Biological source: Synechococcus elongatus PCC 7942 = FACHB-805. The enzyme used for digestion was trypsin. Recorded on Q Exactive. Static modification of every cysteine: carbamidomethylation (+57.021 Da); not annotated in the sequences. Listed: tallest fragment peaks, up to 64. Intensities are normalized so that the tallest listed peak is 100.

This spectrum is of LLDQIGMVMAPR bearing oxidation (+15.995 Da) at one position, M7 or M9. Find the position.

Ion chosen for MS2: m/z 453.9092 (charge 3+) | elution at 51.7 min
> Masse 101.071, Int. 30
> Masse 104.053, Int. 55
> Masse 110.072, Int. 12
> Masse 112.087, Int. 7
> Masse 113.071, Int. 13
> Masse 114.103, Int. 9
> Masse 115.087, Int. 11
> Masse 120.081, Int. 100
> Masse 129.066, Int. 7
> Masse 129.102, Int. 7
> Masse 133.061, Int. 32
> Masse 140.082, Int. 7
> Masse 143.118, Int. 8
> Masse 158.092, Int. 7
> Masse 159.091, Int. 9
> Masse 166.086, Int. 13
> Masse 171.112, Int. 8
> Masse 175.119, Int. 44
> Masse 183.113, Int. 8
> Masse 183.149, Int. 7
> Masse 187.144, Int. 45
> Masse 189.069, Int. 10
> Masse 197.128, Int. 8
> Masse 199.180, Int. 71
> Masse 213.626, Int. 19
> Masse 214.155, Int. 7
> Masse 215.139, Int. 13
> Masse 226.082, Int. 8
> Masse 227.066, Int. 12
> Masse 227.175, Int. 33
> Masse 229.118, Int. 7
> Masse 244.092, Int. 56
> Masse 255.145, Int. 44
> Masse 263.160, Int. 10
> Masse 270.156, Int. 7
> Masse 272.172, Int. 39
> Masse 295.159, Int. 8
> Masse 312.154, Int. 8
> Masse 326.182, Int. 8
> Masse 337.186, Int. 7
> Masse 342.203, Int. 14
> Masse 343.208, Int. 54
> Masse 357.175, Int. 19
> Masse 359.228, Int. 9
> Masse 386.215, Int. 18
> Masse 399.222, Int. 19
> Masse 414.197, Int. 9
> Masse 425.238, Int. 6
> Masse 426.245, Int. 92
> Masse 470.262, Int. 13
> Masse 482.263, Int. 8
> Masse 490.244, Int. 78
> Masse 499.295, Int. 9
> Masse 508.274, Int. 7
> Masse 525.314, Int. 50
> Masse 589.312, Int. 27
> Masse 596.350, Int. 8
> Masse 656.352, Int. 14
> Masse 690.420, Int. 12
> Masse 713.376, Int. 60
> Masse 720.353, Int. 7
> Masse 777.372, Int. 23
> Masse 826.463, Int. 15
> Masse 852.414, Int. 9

Ion evidence (y5++ at 295.159, y4 at 490.244 and y5 at 589.312) fits M9, not M7. Position of the modification: M9. Written out: LLDQIGMVM[Oxidation]APR.

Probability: 0.99
Peak identities:
101.071: imm. Q
104.053: imm. M
112.087: imm. R-NH3
158.092: y1-NH3
175.119: y1
199.180: a2
227.175: b2
255.145: y2-NH3
263.160: y5-CH4SO++
272.172: y2
295.159: y5++
326.182: y3-NH3
342.203: b3
343.208: y3
357.175: internal LDQ
414.197: internal DQIG
426.245: y4-CH4SO
470.262: b4
490.244: y4
525.314: y5-CH4SO
589.312: y5
656.352: y6-CH4SO
713.376: y7-CH4SO
720.353: y6
777.372: y7
826.463: y8-CH4SO